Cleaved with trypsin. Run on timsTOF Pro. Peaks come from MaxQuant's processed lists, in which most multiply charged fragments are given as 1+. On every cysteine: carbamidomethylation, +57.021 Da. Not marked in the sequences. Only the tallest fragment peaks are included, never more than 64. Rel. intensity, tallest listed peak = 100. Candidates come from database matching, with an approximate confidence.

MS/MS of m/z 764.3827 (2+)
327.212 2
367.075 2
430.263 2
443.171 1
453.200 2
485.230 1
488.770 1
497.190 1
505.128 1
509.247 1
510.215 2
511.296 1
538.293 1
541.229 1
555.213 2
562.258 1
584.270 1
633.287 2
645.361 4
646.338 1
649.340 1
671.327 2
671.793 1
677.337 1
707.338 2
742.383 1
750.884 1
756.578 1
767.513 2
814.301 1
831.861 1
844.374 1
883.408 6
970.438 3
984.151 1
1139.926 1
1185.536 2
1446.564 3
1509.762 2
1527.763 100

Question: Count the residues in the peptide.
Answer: Residues: 14.

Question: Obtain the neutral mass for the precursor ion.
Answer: 1526.751 Da. Working: subtract the proton mass 1.00728 from the m/z, then multiply by 2.

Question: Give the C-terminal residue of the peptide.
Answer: Lysine (K).

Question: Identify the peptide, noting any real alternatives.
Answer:
- GLRPSCPN(deam)SQSPVK: confident

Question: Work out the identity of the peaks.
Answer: 1527.763 prec; 883.408 b8; 645.361 y6; 970.438 b9; 671.327 b6; 327.212 b3; 430.263 y4; 1185.536 b11; 633.287 b12-NH3++; 509.247 y9++; 742.383 y7-H2O; 511.296 b5; 584.270 b11-H2O++